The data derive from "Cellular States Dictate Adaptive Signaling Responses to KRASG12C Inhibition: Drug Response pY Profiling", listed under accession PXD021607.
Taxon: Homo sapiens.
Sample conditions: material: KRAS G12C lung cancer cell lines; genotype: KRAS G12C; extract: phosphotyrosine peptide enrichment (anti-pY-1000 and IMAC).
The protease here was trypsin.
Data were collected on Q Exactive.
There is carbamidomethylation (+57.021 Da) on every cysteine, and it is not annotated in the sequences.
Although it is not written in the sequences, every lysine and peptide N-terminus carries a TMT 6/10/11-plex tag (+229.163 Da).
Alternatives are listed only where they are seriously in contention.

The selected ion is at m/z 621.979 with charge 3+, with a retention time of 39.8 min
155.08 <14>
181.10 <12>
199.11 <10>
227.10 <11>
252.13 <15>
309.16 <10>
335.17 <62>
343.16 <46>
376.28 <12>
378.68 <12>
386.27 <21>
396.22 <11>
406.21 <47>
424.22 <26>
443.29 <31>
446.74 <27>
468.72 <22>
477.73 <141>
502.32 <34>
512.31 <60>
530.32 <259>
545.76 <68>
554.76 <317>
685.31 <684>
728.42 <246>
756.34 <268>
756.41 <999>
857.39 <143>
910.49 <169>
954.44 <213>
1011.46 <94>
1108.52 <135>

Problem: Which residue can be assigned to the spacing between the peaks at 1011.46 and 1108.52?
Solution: The spacing comes out at 97.06. That corresponds to proline (P), residue mass 97.05.

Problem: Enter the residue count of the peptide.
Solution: A total of 16 residues.

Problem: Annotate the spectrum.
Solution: y5+ at 685.31, y5++ at 343.16, y6+ at 756.34, y6++ at 378.68, y7+ at 857.39, y8+ at 954.44, y8++ at 477.73, y9+ at 1011.46, y10+ at 1108.52, y10++ at 554.76, b3+ at 443.29, b4+ at 530.32, b6+ at 756.41, b8+ at 910.49, y8-H2O++ at 468.72, y10-H2O++ at 545.76, b4-H2O+ at 512.31, a6+ at 728.42, int PG at 155.08, int PT-H2O at 181.10, int PT at 199.11, int PE at 227.10, int PGP at 252.13, int PGPTA at 424.22

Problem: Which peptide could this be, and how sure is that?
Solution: GVGSPEPGPTAPY[Phospho]LGR
Certainty: confident
Competing matches: none

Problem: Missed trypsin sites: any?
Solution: No, none.